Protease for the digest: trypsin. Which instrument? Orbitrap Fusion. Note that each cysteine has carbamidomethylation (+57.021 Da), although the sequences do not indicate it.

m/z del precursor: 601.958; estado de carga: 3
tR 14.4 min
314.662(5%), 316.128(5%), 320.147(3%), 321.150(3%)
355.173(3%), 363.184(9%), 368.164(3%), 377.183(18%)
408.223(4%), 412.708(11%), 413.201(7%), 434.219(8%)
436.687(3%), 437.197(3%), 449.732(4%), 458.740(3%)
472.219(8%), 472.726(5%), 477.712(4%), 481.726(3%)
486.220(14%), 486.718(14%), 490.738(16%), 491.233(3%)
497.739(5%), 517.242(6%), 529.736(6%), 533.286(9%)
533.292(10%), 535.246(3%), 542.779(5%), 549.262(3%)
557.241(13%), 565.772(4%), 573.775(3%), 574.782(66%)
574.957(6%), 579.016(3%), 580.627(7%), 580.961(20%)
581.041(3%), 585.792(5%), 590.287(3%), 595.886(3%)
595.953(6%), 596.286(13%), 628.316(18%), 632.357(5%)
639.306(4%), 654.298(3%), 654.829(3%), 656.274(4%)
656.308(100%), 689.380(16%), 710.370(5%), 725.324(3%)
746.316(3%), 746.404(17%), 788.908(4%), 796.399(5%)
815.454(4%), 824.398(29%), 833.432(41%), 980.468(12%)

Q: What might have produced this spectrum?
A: GNRDNVPAM(ox)SGGVVTDAK
Match confidence: confident, 99%

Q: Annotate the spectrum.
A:
434.219  y4
533.292  y5
632.357  y6
689.380  y7
746.404  y8
833.432  y9
980.468  y10
490.738  y10++
574.782  y12++
557.241  b5
656.308  b6
377.183  b7++
824.398  b8
486.220  b9++
529.736  b10++
458.740  y10-CH4SO++
542.779  y12-CH4SO++
565.772  y12-H2O++
320.147  b6-NH3++
477.712  b9-NH3++
628.316  a6
796.399  a8
580.627  prec-CH4SO+++
595.953  prec-H2O+++
596.286  prec-NH3+++
486.718  b9++ iso1

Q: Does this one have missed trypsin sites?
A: The missed-cleavage count is 1, with no cut after R3.

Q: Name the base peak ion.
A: m/z 656.308 is identified as b6, representing the first 6 residues (GNRDNV), charge 1+.

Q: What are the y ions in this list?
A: y4, y5, y6, y7, y8, y9, y10 and y12.

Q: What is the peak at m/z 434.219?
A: The peak at m/z 434.219 is the ion y4, which here means the last 4 residues (TDAK), charge 1+.